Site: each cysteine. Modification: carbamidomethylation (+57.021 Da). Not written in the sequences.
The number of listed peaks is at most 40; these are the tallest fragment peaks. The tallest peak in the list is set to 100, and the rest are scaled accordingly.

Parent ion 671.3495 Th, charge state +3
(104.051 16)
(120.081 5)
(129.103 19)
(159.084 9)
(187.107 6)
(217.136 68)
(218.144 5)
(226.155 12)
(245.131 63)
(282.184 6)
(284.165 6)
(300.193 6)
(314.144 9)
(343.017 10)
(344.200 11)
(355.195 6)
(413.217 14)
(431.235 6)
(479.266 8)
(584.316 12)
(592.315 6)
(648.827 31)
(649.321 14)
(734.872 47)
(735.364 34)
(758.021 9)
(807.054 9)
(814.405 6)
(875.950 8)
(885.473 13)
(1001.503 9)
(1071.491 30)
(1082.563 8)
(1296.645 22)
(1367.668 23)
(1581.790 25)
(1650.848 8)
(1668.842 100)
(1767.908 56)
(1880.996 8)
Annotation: y4 (479.27); y7 +ATY (814.41); y9 +PC (1071.49); y11 +PK (1296.65); y11++ (648.83); y12 +A (1367.67); y13++ +T (734.87); y14 +L (1581.79); y15 +S (1668.84); y16 +V (1767.91); y17 +L (1881.00); b2 +ML (245.13); b3 +V (344.20); b4 +S (431.24); y1-H2O (129.10); y15-H2O (1650.85); y16-NH3++ (875.95); b4-H2O (413.22); a2 (217.14); internal VS (187.11); internal PK (226.16); internal LVS-H2O (282.18); internal LVS (300.19); imm(M) (104.05); imm(F) (120.08)
Candidates: {"MLVSLTAPKPCATYFNAK": "high, 99%"}
Molecular formula: C91H146N22O25S2
Theoretical neutral mass: 2011.0271 Da
Error: -0.2 ppm
Matched intensity: 79%
Bonds covered: 10 of 17
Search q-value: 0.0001
Stretches of unproven order: P8-K9, P10-C11, A12-Y14, F15-K18

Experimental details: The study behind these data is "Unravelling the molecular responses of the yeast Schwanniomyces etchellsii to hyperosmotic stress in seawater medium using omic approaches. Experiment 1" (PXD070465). Recorded for this sample: organism: Schwanniomyces etchellsii; strain: CECT 11406; material: yeast cells. The peptides come from proteins digested with trypsin. These spectra were measured on TripleTOF 6600+.